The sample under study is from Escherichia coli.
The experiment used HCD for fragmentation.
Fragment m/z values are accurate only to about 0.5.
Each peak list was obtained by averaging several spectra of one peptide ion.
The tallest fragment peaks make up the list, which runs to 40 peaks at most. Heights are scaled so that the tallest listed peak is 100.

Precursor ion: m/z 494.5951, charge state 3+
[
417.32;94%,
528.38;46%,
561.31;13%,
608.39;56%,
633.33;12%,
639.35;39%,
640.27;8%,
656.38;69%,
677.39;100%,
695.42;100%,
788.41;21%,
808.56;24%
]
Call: ALHTGQSLEQIER, 90%
Modified residues: none | Explained intensity: 47% | Backbone bonds with an ion: 4 of 12 | Source protein: ATP-dependent Clp protease proteolytic subunit (clpP, P0A6G7) | Position in protein: 168-180
Peak assignments: y3 417.32 | b6 608.39 | b7 695.42 | b8 808.56